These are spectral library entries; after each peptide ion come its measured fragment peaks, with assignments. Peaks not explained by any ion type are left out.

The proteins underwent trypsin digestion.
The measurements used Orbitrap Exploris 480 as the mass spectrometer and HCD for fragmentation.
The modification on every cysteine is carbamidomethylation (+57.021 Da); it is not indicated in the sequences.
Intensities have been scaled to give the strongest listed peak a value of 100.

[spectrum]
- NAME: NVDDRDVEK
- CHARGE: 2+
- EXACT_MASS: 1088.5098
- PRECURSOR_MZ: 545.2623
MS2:
<112.087, 14> <immonium R-NH3>,
<129.102, 100> <y1-H2O>,
<130.086, 41> <y1-NH3>,
<147.113, 55> <y1>,
<186.124, 92> <a2>,
<214.119, 15> <b2>,
<258.145, 19> <y2-H2O>,
<276.156, 9> <y2>,
<375.224, 9> <y3>,
<381.193, 15> <y6^2>,
<438.706, 7> <y7^2>,
<472.214, 8> <b8^2>,
<488.241, 11> <y8^2>,
<536.751, 17> <precursor-NH3^2>,
<646.349, 11> <y5>,
<698.274, 6> <b6-NH3>,
<715.301, 31> <b6>,
<744.347, 6> <y6-NH3>,
<761.381, 18> <y6>,
<786.379, 8> <a7>,
<814.369, 9> <b7>,
<858.397, 5> <y7-H2O>,
<859.386, 14> <y7-NH3>,
<876.405, 76> <y7>,
<915.419, 14> <a8>,
<926.390, 5> <b8-NH3>,
<943.408, 27> <b8>,
<975.472, 8> <y8>
Confidence: very high